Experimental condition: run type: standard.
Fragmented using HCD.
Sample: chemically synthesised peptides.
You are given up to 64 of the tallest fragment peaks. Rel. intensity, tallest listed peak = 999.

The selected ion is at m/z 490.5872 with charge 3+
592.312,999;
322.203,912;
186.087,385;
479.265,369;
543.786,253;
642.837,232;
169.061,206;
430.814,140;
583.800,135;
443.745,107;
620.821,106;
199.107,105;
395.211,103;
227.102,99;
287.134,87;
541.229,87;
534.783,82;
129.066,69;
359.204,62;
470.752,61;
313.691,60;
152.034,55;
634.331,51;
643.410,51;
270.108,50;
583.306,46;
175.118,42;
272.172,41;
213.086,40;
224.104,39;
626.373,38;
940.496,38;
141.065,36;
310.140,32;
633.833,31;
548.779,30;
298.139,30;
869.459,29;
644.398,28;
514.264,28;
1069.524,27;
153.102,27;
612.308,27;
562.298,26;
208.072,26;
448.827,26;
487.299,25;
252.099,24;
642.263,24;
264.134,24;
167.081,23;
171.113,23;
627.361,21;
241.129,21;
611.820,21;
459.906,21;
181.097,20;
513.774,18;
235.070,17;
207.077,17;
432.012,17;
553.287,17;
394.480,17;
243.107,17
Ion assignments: y_1 +R = 175.118, y_2 +P = 272.172, y_3 +S = 359.204, y_5 2+ +KR = 322.203, y_8 2+ +GAD = 443.745, y_9 2+ +A = 479.265, y_10 2+ +E = 543.786, y_11 2+ +P = 592.312, y_11 3+ = 395.211, y_12 2+ +T = 642.837, b_2 +GQ = 186.087, b_3 +T = 287.134, y_5-NH3 = 626.373, y_5-NH3 2+ = 313.691, y_8-NH3 = 869.459, y_9-NH3 = 940.496, y_9-NH3 2+ = 470.752, y_10-H2O 2+ = 534.783, y_11-H2O 2+ = 583.306, y_11-NH3 2+ = 583.800, y_12-H2O 2+ = 633.833, b_2-NH3 = 169.061, b_3-NH3 = 270.108, internal AG = 129.066, internal TP-CO = 171.113, internal TP-H2O = 181.097, internal TP = 199.107, internal PE = 227.102, internal PEA = 298.139, internal PEAGAD = 541.229
Proposed peptide: GQTPEAGADKRSPR [very high]
Precursor error: +1.0 ppm
Explained intensity: 81%
Order not shown by the fragments: G1-Q2, G7-D9, K10-R11